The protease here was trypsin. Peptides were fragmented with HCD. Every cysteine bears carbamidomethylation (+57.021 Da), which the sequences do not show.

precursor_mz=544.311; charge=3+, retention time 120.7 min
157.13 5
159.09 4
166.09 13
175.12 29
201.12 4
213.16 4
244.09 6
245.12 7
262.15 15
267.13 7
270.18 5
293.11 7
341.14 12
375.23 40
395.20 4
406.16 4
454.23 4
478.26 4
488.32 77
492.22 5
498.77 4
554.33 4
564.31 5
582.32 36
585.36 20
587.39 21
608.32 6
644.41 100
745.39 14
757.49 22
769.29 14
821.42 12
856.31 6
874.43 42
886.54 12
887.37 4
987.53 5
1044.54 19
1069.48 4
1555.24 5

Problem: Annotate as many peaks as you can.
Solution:
ion	m/z
y6	644.41
y4	488.32
b7	874.43
y3	375.23
b5	582.32
y1	175.12
y7	757.49
y5	587.39
b9	1044.54
y2	262.15
b6	745.39
y8	886.54
internal PDQ	341.14
internal YE	293.11
y2-NH3	245.12
internal DQ	244.09
b5-H2O	564.31
internal LGV	270.18
internal PDQI	454.23
internal LS	201.12
a5	554.33
internal VL	213.16

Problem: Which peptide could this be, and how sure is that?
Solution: KPDQIYELGVLLSR
Estimated confidence: firm
Other candidates: -

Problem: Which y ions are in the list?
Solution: y1, y2, y3, y4, y5, y6, y7 and y8.

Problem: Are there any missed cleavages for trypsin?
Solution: Missed sites: 0.

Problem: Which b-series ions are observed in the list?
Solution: b5, b6, b7 and b9.

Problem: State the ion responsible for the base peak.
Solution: What appears at m/z 644.41 is y6, namely the last 6 residues (GVLLSR), charge 1+.